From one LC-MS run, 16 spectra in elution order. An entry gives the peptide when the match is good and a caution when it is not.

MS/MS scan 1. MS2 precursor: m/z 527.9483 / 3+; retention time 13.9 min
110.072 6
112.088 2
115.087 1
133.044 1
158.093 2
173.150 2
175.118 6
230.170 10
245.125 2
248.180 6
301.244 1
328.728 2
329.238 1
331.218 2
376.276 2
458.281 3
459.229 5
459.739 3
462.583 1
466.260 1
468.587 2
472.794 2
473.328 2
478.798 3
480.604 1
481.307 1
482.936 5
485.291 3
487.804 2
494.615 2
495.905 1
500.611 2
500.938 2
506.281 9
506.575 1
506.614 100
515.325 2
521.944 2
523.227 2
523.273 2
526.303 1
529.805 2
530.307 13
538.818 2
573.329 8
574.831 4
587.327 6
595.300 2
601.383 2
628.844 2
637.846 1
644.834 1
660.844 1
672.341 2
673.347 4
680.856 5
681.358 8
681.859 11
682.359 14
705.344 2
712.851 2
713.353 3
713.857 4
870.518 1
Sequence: (tmt)-VEEK(tmt)DNM(ox)SR (prob. 0.90)
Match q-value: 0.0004 | Stretches of unproven order: N6-M7
Matched peaks:
112.088	imm. R-NH3
158.093	y1-NH3
175.118	y1
230.170	intact tag
245.125	y2-NH3
301.244	a1
329.238	b1
458.281	b2
459.229	y4-CH4SO
472.794	b4++
506.614	p-CH4SO+++
521.944	p-H2O+++
523.227	y4
530.307	b5++
587.327	b3
660.844	b7++

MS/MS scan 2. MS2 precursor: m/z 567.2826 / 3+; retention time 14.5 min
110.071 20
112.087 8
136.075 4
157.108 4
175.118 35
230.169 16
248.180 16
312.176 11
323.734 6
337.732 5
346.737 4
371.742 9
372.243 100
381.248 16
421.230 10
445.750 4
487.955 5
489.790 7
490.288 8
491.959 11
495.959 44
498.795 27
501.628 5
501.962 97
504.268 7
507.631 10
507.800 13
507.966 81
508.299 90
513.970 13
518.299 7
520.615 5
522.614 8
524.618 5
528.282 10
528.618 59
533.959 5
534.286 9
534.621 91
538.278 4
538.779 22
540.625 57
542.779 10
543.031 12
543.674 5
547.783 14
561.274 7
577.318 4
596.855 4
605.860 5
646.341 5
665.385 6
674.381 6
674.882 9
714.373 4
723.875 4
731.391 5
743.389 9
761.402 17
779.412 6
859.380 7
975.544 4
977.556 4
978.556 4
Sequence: (tmt)-SK(tmt)S(ph)PSS(ph)PVHR (prob. 0.90)
Stretches of unproven order: S1-K2, P4-S6, P7-V8
Matched peaks:
110.071	imm. H
112.087	imm. R-NH3
157.108	y1-H2O
175.118	y1
230.169	intact tag
312.176	y2
337.732	b2++
372.243	b3-H3PO4++
421.230	b3++
490.288	y4-H2O
504.268	b5-H2O++
508.299	y4
534.621	p-H3PO4+++
547.783	b6-H3PO4++
561.274	p-H2O+++
577.318	y5-H3PO4
714.373	b9-H3PO4++
761.402	y7-H3PO4
859.380	y7

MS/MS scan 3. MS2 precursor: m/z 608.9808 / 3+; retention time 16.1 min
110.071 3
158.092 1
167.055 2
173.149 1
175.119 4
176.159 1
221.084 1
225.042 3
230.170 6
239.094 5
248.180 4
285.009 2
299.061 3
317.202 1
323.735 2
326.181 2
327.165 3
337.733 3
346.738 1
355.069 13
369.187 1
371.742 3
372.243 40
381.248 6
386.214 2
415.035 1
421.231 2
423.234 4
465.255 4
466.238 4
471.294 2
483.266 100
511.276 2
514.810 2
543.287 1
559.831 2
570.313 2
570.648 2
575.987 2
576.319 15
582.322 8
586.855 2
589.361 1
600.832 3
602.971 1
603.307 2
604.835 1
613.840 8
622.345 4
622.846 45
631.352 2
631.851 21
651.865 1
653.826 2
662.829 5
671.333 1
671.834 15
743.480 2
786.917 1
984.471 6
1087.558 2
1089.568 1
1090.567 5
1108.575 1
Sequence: (tmt)-SK(tmt)S(ph)PTSTDPPGGR (prob. 0.99)
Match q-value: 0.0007 | Stretches of unproven order: P4-D8, P10-G12
Matched peaks:
158.092	y1-NH3
175.119	y1
230.170	intact tag
317.202	b1
337.733	b2++
369.187	y4-NH3
372.243	b3-H3PO4++
386.214	y4
421.231	b3++
466.238	y5-NH3
471.294	b5-H3PO4++
483.266	y5
511.276	b5-H2O++
514.810	b6-H3PO4++
576.319	p-H3PO4+++
602.971	p-H2O+++
603.307	p-NH3+++
622.846	b8-H3PO4++
662.829	b8-H2O++
671.834	b8++
743.480	b3-H3PO4
984.471	y10
1108.575	b6-H2O

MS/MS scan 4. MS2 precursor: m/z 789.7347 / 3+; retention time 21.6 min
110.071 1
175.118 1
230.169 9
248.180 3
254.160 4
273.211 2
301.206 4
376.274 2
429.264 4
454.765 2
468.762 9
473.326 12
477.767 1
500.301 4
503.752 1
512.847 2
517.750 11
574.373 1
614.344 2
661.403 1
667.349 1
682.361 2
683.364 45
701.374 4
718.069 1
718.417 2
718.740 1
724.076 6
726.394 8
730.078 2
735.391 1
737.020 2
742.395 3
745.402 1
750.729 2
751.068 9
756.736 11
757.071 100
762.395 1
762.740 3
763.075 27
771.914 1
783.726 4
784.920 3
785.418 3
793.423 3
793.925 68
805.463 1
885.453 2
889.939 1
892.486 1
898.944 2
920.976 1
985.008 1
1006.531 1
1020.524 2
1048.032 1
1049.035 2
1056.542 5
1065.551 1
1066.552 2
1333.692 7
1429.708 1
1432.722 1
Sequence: (tmt)-AQANS(ph)PRPVMNSSGSTPK(tmt) (prob. 0.99)
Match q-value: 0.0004 | Stretches of unproven order: P8-M10, S13-G14
Matched peaks:
230.169	intact tag
254.160	int(PR)
273.211	a1
301.206	b1
376.274	y1
429.264	b2
468.762	b7-H3PO4++
473.326	y2
500.301	b3
517.750	b7++
574.373	y3
614.344	b4
661.403	y4
667.349	y11++
683.364	b5-H3PO4
745.402	y12++
757.071	p-H3PO4+++
783.726	p-H2O+++
784.920	y13-H2O++
785.418	y13-NH3++
793.925	y13++
805.463	y6
885.453	y15-H3PO4++
892.486	y7
898.944	b16-H3PO4++
920.976	y16-H3PO4++
985.008	y17-H3PO4++
1006.531	y8
1333.692	y11

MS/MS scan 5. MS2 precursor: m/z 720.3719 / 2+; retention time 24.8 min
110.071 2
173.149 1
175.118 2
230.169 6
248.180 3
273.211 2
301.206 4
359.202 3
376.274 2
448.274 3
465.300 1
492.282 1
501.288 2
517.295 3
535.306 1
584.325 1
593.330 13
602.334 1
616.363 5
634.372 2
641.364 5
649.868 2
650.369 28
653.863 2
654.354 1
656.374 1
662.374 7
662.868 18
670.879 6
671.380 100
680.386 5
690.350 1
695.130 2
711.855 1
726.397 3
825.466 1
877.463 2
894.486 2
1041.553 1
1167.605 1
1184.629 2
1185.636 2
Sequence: (tmt)-AFS(ph)VPNRPSR (prob. 0.95)
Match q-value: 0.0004 | Stretches of unproven order: P5-R7, P8-S9
Matched peaks:
175.118	y1
230.169	intact tag
273.211	a1
301.206	b1
359.202	y3
448.274	b2
492.282	b7-H3PO4++
517.295	b3-H3PO4
584.325	b9-H3PO4++
616.363	b4-H3PO4
671.380	p-H3PO4++
711.855	p-NH3++
726.397	y6
825.466	y7
894.486	y8-H3PO4
1041.553	y9-H3PO4

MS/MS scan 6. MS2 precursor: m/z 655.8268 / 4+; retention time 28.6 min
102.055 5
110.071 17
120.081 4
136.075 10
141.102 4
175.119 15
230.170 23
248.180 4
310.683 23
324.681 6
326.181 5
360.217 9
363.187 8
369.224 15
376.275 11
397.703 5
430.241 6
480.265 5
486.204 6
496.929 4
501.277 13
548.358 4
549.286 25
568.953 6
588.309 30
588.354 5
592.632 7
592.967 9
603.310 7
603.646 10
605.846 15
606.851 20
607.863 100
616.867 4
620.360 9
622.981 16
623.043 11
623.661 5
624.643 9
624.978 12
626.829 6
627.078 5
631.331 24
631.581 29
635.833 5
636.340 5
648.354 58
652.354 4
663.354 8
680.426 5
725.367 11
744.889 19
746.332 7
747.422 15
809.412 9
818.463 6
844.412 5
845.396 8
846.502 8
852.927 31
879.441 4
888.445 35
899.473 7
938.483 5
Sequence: (tmt)-SYS(ph)VVASEYDK(tmt)QHSASPAR (prob. 0.95)
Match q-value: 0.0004 | Stretches of unproven order: S1-Y2, S3-V4, K11-Q12, S16-A18
Matched peaks:
102.055	imm. E
110.071	imm. H
136.075	imm. Y
175.119	y1
230.170	intact tag
326.181	y3-NH3
363.187	y7++
430.241	y4
480.265	b2
496.929	y11+++
501.277	y5
549.286	b3-H3PO4
568.953	y13+++
588.309	y6
592.632	y14+++
592.967	y14+++ 13C
605.846	y9++
631.331	p-H3PO4++++
631.581	p-H3PO4++++ 13C
648.354	b4-H3PO4
663.354	y10++
725.367	y7
744.889	y11++
746.332	b4
747.422	b5-H3PO4
809.412	y12++
818.463	b6-H3PO4
844.412	y13-NH3++
845.396	b5
852.927	y13++
879.441	y14-H2O++
888.445	y14++
899.473	b12-H3PO4++

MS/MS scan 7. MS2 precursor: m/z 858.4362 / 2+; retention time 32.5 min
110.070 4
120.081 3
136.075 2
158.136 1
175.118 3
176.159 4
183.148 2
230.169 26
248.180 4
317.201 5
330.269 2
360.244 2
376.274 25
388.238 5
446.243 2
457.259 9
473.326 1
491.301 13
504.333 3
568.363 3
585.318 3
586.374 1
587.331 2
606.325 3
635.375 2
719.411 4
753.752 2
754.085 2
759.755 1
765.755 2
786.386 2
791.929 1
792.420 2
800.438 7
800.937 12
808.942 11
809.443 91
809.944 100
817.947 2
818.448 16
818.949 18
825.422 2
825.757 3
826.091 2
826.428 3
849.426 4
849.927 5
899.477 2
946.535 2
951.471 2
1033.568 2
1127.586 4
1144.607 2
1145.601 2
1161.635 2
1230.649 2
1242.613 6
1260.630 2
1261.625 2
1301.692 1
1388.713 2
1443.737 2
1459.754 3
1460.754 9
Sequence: (tmt)-SAS(ph)QSNILDDK(tmt) (prob. 0.99)
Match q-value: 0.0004 | Stretches of unproven order: N6-I7
Matched peaks:
230.169	intact tag
317.201	b1
360.244	a2
376.274	y1
388.238	b2
457.259	b3-H3PO4
491.301	y2
585.318	b4-H3PO4
606.325	y3
719.411	y4
786.386	b6-H3PO4
809.443	p-H3PO4++
809.944	p-H3PO4++ 13C
849.426	p-H2O++
849.927	p-H2O++ 13C
899.477	b7-H3PO4
946.535	y6
1033.568	y7
1127.586	b9-H3PO4
1144.607	y8-NH3
1145.601	y8-NH3 13C
1161.635	y8
1230.649	y9-H3PO4
1242.613	b10-H3PO4
1301.692	y10-H3PO4

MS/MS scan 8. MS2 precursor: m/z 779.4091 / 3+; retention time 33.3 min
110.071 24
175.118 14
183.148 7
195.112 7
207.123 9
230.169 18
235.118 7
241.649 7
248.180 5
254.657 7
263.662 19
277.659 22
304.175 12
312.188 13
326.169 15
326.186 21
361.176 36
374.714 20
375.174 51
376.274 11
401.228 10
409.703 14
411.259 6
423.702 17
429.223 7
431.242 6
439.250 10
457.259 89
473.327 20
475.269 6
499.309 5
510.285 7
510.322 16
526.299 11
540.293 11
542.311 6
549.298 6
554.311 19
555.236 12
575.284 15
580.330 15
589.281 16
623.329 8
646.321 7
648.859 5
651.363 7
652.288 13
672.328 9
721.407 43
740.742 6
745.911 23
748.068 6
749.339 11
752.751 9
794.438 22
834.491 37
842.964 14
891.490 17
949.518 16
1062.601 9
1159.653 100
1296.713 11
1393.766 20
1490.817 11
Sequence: (tmt)-GTS(ph)PPPPPHPLDIPQHLAR (prob. 0.90) or (tmt)-GT(ph)SPPPPPHPLDIPQHLAR (prob. 0.05)
Localization is not certain.
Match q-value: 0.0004 | Stretches of unproven order: G1-S3, P14-A18
Matched peaks for the first candidate:
110.071	imm. H
175.118	y1
195.112	int(PP)
207.123	int(PH-CO)
230.169	intact tag
235.118	int(PH)
326.169	int(PLD)
429.223	int(PPPH)
439.250	int(PLDI)
457.259	b3-H3PO4
540.293	b9-H3PO4++
554.311	b4-H3PO4
555.236	b3
580.330	y10++
589.281	b9++
623.329	int(PPPPPH)
648.859	y11++
651.363	b5-H3PO4
652.288	b4
721.407	y6
745.911	y13++
749.339	b5
794.438	y14++
834.491	y7
842.964	y15++
891.490	y16++
949.518	y8
1062.601	y9
1159.653	y10
1296.713	y11
1393.766	y12
1490.817	y13

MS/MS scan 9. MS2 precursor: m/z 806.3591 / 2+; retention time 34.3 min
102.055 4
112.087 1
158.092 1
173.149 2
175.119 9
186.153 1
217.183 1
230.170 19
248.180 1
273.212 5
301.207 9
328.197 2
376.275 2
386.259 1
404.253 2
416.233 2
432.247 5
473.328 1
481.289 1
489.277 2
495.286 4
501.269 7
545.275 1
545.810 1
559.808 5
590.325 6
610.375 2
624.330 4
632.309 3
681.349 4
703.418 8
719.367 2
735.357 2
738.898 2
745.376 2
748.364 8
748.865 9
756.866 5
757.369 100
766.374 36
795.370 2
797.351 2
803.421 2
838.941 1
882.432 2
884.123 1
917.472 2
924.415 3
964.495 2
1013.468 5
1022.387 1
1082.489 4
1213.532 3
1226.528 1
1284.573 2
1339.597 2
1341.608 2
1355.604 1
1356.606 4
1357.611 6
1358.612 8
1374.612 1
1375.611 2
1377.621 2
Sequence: (tmt)-AMS(ph)MYETGSGLR (prob. 0.99)
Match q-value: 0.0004 | Stretches of unproven order: G8-L11
Matched peaks:
102.055	imm. E
112.087	imm. R-NH3
158.092	y1-NH3
175.119	y1
230.170	intact tag
273.212	a1
301.207	b1
328.197	y3-NH3
404.253	a2
432.247	b2
489.277	y5
501.269	b3-H3PO4
590.325	y6
632.309	b4-H3PO4
719.367	y7
757.369	p-H3PO4++
795.370	b5-H3PO4
797.351	p-H2O++
882.432	y8
924.415	b6-H3PO4
1013.468	y9
1022.387	b6
1082.489	b8-H3PO4
1213.532	y11-H3PO4
1226.528	b10-H3PO4

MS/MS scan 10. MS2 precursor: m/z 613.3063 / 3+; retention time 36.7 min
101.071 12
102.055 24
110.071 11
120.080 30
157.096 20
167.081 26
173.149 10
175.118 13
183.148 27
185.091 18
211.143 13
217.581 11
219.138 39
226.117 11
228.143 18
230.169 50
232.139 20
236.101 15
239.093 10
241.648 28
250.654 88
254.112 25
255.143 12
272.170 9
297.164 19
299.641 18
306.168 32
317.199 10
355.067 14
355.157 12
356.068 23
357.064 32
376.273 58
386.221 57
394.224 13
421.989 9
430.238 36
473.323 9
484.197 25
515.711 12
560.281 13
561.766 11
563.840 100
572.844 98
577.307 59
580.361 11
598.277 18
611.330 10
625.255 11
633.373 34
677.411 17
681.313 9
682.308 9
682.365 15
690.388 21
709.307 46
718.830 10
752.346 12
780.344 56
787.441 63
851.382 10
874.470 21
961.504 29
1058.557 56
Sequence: (tmt)-SS(ph)PQAPSSPLFSAPR (prob. 0.98)
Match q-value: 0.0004 | Stretches of unproven order: P3-Q4, S12-A13
Matched peaks:
101.071	imm. Q
120.080	imm. F
175.118	y1
230.169	intact tag
255.143	y2-NH3
272.170	y2
317.199	b1
386.221	b2-H3PO4
394.224	y7++
430.238	y4
484.197	b2
560.281	y5-NH3
577.307	y5
611.330	b4-H3PO4
681.313	a4
682.365	b5-H3PO4
690.388	y6
709.307	b4
752.346	y14-H2O++
780.344	b5
787.441	y7
874.470	y8
961.504	y9
1058.557	y10

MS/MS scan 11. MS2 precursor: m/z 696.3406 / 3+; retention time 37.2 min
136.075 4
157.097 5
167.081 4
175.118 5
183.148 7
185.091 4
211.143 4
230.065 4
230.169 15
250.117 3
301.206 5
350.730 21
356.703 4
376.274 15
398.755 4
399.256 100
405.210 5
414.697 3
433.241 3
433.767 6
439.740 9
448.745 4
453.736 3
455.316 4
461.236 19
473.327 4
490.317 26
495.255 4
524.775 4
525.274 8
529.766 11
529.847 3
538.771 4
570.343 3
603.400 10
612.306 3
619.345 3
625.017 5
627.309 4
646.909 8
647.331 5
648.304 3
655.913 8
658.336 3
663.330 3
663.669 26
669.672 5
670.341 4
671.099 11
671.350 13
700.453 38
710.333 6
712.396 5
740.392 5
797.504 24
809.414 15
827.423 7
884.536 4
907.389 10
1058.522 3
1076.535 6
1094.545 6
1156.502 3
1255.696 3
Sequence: (tmt)-AC(cam)PS(ph)LS(ph)PTSPPINK(tmt) (prob. 0.50) or (tmt)-AC(cam)PS(ph)LSPTS(ph)PPINK(tmt) (prob. 0.25) or (tmt)-AC(cam)PS(ph)LSPT(ph)SPPINK(tmt) (prob. 0.10) or (tmt)-AC(cam)PSLS(ph)PTS(ph)PPINK(tmt) (prob. 0.10)
Localization is not certain.
Matched peaks for the first candidate:
157.097	int(SP-CO)
167.081	int(SP-H2O)
183.148	int(PI-CO)
185.091	int(SP)
211.143	int(PI)
230.169	intact tag
301.206	b1
350.730	y4++
376.274	y1
399.256	y5++
433.241	a2
433.767	y6-H2O++
461.236	b2
490.317	y2
603.400	y3
627.309	b4-H3PO4
700.453	y4
740.392	b5-H3PO4
797.504	y5
884.536	y6
907.389	b6-H3PO4

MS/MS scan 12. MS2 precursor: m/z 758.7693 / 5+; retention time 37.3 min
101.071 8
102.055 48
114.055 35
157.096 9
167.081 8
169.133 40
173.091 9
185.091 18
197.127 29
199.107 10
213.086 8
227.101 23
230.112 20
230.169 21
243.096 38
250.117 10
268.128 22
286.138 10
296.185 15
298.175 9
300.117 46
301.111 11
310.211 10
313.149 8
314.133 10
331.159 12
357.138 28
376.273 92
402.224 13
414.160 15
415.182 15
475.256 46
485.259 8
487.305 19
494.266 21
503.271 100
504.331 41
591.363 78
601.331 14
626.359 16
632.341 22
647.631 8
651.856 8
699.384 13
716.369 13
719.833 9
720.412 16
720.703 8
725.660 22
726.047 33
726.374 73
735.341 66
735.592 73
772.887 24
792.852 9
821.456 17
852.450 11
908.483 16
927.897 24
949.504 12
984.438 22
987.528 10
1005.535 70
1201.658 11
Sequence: (ac)-AEGGGPES(ph)GNASDPDEK(tmt)PVITQTPVPSTESQK(tmt) (prob. 0.40) or (ac)-AEGGGPESGNAS(ph)DPDEK(tmt)PVITQTPVPSTESQK(tmt) (prob. 0.35) or (ac)-AEGGGPESGNASDPDEK(tmt)PVIT(ph)QTPVPSTESQK(tmt) (prob. 0.05) or (ac)-AEGGGPESGNASDPDEK(tmt)PVITQT(ph)PVPSTESQK(tmt) (prob. 0.05)
Localization is not certain.
Matched peaks for the first candidate:
101.071	imm. Q
102.055	imm. E
114.055	b1
157.096	int(PS-CO)
167.081	int(PS-H2O)
169.133	int(PV-CO)
185.091	int(PS)
197.127	int(PV)
199.107	int(TP)
213.086	int(DP)
227.101	int(PE)
230.112	int(TQ)
230.169	intact tag
243.096	b2
268.128	int(PST-H2O)
286.138	int(PST)
296.185	y3++
298.175	int(TPV)
300.117	b3
301.111	int(EGGG)
310.211	int(PVI)
313.149	int(TQT-H2O)
331.159	int(TQT)
357.138	b4
376.273	y1
402.224	y5-H2O++
414.160	b5
415.182	int(PSTE)
487.305	y2-NH3
494.266	y7-H2O++
503.271	y7++
504.331	y2
591.363	y3
601.331	y9++
651.856	y10++
699.384	int(PDEK(tmt))
821.456	y5
908.483	y6
987.528	y7-H2O
1005.535	y7
1201.658	y9

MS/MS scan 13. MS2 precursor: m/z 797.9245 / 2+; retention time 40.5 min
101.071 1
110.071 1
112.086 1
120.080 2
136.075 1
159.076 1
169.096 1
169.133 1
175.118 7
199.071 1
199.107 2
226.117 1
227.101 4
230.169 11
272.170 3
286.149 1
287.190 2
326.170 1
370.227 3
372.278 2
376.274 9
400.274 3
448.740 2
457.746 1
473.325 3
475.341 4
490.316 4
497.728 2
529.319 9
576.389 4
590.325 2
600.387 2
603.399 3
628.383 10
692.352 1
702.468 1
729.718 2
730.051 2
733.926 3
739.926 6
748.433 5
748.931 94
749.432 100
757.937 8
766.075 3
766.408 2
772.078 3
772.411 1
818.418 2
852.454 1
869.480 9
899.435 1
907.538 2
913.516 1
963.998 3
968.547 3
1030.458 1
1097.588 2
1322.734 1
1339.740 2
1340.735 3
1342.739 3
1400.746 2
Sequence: (tmt)-GLEVPLS(ph)SSLQR (prob. 0.95)
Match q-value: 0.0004 | Stretches of unproven order: P5-S7, S8-Q11
Matched peaks:
101.071	imm. Q
112.086	imm. R-NH3
175.118	y1
230.169	intact tag
286.149	y2-NH3
287.190	b1
326.170	int(EVP)
372.278	a2
400.274	b2
529.319	b3
590.325	y5
600.387	a4
628.383	b4
748.931	p-H3PO4++
749.432	p-H3PO4++ 13C
869.480	y8-H3PO4
907.538	b7-H3PO4
968.547	y9-H3PO4
1097.588	y10-H3PO4
1322.734	b11-H3PO4

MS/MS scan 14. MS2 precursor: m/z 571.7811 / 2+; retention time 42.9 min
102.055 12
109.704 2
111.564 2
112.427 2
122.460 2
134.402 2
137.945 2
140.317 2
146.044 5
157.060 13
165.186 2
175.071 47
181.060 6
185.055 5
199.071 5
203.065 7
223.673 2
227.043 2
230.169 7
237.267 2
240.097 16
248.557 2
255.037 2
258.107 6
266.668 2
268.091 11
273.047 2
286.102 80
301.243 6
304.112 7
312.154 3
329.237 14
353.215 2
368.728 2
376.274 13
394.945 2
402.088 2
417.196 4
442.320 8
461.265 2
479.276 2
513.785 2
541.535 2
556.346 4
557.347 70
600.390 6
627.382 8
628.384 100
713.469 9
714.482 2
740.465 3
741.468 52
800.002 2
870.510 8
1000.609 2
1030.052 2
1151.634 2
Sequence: (tmt)-VLDALES(ph)S (prob. 0.70) or (tmt)-VLDALESS(ph) (prob. 0.30)
Localization is not certain.
Matched peaks for the first candidate:
102.055	imm. E
175.071	y2-H3PO4
230.169	intact tag
255.037	y2-H2O
273.047	y2
301.243	a1
304.112	y3-H3PO4
329.237	b1
402.088	y3
417.196	y4-H3PO4
442.320	b2
557.347	b3
600.390	a4
628.384	b4
713.469	a5
741.468	b5
870.510	b6

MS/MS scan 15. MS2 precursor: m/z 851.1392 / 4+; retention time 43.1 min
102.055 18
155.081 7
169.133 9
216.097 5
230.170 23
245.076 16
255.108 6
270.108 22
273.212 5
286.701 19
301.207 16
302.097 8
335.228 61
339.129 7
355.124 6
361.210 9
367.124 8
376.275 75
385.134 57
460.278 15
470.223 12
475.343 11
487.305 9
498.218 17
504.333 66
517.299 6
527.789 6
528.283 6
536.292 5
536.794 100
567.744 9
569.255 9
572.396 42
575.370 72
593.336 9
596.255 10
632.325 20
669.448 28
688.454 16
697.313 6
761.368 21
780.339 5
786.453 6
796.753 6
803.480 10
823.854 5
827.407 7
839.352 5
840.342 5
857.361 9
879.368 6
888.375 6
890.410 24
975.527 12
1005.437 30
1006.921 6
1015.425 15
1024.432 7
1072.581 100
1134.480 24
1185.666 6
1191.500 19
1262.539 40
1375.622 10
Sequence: (tmt)-MVGDEEDEGALS(ph)DSEGNTALPGDDLAQK(tmt) (prob. 0.80) or (tmt)-MVGDEEDEGALSDS(ph)EGNTALPGDDLAQK(tmt) (prob. 0.20)
Localization is not certain.
Matched peaks for the first candidate:
102.055	imm. E
155.081	int(PG)
216.097	int(NT)
230.170	intact tag
245.076	int(DE)
270.108	int(PGD)
302.097	int(GDE)
361.210	b1
376.275	y1
385.134	int(PGDD)
460.278	b2
487.305	y2-NH3
498.218	int(PGDDL)
504.333	y2
517.299	b3
527.789	y8-H2O++
528.283	y8-NH3++
536.794	y8++
569.255	int(PGDDLA)
575.370	y3
593.336	y9++
632.325	b4
688.454	y4
761.368	b5
786.453	y5-NH3
803.480	y5
890.410	b6
975.527	y7
1005.437	b7
1072.581	y8
1134.480	b8
1185.666	y9
1191.500	b9
1262.539	b10
1375.622	b11

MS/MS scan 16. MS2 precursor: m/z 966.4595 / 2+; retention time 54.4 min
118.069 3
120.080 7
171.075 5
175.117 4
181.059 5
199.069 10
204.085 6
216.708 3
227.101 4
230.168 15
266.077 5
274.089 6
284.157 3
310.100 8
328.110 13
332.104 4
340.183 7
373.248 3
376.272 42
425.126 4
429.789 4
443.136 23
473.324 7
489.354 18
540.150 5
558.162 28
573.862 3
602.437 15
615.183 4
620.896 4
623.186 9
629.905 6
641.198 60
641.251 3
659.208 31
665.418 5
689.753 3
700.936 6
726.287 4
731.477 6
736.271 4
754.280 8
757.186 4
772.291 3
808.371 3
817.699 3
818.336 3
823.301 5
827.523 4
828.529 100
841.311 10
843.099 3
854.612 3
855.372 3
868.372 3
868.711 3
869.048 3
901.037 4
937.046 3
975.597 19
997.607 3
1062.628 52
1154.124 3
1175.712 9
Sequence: (ac)-SS(ph)EDDTISFPELIK(tmt) (prob. 0.60) or (ac)-S(ph)SEDDTISFPELIK(tmt) (prob. 0.35)
Localization is not certain.
Matched peaks for the first candidate:
120.080	imm. F
199.069	b2-H3PO4
227.101	int(PE)
230.168	intact tag
328.110	b3-H3PO4
332.104	int(DDT)
340.183	int(PEL)
376.272	y1
443.136	b4-H3PO4
489.354	y2
558.162	b5-H3PO4
602.437	y3
659.208	b6-H3PO4
731.477	y4
757.186	b6
772.291	b7-H3PO4
828.529	y5
975.597	y6
1062.628	y7
1175.712	y8

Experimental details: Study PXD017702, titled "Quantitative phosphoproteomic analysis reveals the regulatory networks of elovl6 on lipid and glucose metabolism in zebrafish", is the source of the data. Biological source: Danio rerio. Liver lysis in 8 M urea, trypsin digestion, TMT labelling and pooling, high-pH reverse-phase fractionation into 6 fractions, IMAC phosphopeptide enrichment; nanoLC (EASY-nLC 1000) Q Exactive Plus DDA, HCD. Experimental condition: material: liver; extract: IMAC phosphopeptide enrichment; tmt mix: wild type and elovl6 knockout livers. Digestion protease: trypsin. Spectra were recorded on Q Exactive Plus using HCD fragmentation.